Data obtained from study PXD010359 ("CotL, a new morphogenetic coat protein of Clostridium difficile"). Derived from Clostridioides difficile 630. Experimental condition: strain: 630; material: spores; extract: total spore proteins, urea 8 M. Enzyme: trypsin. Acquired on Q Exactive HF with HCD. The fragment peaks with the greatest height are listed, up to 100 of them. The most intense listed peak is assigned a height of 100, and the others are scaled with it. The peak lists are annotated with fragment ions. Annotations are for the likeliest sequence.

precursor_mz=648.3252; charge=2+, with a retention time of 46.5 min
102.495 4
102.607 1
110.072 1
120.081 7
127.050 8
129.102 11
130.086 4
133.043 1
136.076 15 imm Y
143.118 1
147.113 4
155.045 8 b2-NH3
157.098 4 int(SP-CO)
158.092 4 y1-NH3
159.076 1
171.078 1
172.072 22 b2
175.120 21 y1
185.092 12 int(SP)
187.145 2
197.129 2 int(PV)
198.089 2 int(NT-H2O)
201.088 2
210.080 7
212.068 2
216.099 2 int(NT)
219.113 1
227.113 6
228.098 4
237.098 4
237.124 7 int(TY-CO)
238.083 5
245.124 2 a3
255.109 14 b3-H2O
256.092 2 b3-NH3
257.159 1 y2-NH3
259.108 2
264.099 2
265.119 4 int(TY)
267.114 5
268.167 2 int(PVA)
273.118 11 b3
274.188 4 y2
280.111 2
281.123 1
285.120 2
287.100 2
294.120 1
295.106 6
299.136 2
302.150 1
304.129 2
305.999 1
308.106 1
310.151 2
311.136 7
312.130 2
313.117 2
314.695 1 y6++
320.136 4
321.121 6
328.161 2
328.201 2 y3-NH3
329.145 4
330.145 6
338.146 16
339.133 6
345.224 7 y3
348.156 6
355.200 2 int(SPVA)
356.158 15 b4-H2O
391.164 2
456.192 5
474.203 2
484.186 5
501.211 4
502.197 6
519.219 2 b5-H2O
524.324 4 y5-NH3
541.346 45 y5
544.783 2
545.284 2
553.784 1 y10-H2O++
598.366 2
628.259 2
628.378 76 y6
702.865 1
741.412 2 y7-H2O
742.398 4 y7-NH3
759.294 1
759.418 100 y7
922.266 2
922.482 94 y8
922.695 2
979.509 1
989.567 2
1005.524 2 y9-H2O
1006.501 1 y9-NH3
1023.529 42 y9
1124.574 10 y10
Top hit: GNTTYMSPVAVR
ID confidence: 99%
PTMs: none; Formula: C55H90N16O18S; Calculated mass: 1294.6340 Da; Bonds covered: 9 of 11; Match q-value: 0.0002